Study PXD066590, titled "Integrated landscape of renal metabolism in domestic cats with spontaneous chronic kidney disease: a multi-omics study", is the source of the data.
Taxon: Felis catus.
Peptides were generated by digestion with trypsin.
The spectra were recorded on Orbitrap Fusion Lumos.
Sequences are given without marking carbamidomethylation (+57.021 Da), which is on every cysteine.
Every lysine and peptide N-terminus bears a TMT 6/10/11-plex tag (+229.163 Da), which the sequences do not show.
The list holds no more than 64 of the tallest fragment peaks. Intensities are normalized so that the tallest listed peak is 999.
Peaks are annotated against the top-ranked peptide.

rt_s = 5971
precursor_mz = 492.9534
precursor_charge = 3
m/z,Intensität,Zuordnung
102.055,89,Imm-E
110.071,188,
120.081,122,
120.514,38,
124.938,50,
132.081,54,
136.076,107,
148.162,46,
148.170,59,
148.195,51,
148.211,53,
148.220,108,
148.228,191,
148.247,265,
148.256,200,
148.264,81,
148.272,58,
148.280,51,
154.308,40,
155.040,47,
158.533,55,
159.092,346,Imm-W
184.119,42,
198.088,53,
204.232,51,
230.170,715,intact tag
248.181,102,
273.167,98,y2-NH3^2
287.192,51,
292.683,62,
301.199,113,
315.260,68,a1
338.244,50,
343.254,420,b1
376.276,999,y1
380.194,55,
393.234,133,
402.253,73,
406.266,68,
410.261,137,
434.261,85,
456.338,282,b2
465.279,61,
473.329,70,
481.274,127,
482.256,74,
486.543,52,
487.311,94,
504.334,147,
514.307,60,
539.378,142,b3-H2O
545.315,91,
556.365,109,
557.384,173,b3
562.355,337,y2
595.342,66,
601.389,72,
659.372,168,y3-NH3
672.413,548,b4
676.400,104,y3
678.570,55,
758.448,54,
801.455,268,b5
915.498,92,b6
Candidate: IITDENWK (confident)
Modifications: only the fixed ones
Molecular formula: C62[13C]8H111N13[15N]2O19
Theoretical neutral mass: 1475.8390 Da
Precursor error: -0.4 ppm
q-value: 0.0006
Source protein: Thioredoxin domain-containing protein (TMX1, A0ABI7WIG3)
Position in protein: 33-40
Neutral mass: 1475.838 Da
Order not fixed by the main ion series: none